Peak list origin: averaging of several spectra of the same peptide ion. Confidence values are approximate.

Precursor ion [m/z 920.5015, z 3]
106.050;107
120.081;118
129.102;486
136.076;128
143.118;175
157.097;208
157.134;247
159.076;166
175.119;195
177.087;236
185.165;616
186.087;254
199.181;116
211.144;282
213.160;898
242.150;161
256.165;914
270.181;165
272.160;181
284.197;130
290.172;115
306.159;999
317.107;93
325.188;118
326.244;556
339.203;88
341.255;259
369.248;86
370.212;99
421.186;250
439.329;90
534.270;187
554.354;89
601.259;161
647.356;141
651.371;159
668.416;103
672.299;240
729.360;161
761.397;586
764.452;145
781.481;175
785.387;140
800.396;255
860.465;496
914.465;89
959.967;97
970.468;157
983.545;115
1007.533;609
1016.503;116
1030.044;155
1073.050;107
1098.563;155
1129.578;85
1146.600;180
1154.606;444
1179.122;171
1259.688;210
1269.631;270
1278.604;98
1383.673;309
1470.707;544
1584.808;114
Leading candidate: VLLLDNLSDYIKPGMSVEAIQGIIAS (prob. 99%)
Matched intensity: 32%
Cleavages seen: 13 of 25
Peaks accounted for:
106.050;107 "y_1"
120.081;118 "?"
129.102;486 "?"
136.076;128 "Y immonium"
143.118;175 "?"
157.097;208 "?"
157.134;247 "?"
159.076;166 "y_2-18"
175.119;195 "?"
177.087;236 "y_2"
185.165;616 "a_2"
186.087;254 "?"
199.181;116 "?"
211.144;282 "?"
213.160;898 "b_2"
242.150;161 "?"
256.165;914 "?"
270.181;165 "?"
272.160;181 "y_3-18"
284.197;130 "GII internal"
290.172;115 "y_3"
306.159;999 "?"
317.107;93 "?"
325.188;118 "?"
326.244;556 "b_3"
339.203;88 "?"
341.255;259 "?"
369.248;86 "?"
370.212;99 "AIQG internal"
421.186;250 "?"
439.329;90 "b_4"
534.270;187 "?"
554.354;89 "b_5"
601.259;161 "PGMSVE internal"
647.356;141 "?"
651.371;159 "b_6-17"
668.416;103 "?"
672.299;240 "?"
729.360;161 "?"
761.397;586 "?"
764.452;145 "b_7-17"
781.481;175 "b_7"
785.387;140 "?"
800.396;255 "?"
860.465;496 "?"
914.465;89 "?"
959.967;97 "?"
970.468;157 "?"
983.545;115 "b_9"
1007.533;609 "?"
1016.503;116 "?"
1030.044;155 "b_19(2+)"
1073.050;107 "?"
1098.563;155 "?"
1129.578;85 "b_10-17"
1146.600;180 "b_10"
1154.606;444 "?"
1179.122;171 "b_22(2+)"
1259.688;210 "b_11"
1269.631;270 "?"
1278.604;98 "?"
1383.673;309 "?"
1470.707;544 "?"
1584.808;114 "?"

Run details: The sample analysed here came from Escherichia coli. Fragmentation by HCD.